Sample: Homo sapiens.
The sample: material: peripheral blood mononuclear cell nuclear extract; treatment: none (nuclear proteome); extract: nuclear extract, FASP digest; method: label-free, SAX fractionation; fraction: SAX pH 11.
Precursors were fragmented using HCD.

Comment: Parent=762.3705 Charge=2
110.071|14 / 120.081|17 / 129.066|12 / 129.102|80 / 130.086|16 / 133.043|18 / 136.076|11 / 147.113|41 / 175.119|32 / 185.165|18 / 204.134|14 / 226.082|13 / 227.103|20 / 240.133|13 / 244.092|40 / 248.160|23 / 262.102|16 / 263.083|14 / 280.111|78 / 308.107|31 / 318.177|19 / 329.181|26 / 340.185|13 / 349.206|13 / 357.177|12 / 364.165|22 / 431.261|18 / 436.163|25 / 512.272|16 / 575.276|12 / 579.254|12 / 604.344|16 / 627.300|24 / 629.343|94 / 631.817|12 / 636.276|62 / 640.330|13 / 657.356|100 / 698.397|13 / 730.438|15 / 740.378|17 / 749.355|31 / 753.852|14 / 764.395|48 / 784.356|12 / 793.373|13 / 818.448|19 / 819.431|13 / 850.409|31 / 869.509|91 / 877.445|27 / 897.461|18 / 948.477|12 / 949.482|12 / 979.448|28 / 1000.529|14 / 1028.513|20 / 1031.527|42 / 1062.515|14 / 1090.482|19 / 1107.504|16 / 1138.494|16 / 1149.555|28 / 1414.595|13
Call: SSSLSNAHIDYTTK
Chance of being right: 0.99
Could also be: none
Modifications: none
Formula: C64H102N18O25
Monoisotopic mass: 1522.7264 Da
Protein: Host cell factor 1 (HCFC1, P51610)
Fragment assignments: y1-H2O (129.102) | y1 (147.113) | b3-H2O (244.092) | y10 (1149.555) | y7 (877.445) | y5 (627.300) | y2 (248.160) | y6 (740.378) | y4 (512.272) | y1-NH3 (130.086) | b3 (262.102) | immonium H (110.071) | parent-NH3^2 (753.852) | y9 (1062.515) | y3 (349.206) | b8 (784.356) | y8 M+1 (949.482) | y8 (948.477) | b11-H2O^2 (579.254) | y11^2 (631.817) | b4-H2O (357.177) | y10^2 (575.276) | immonium Y (136.076)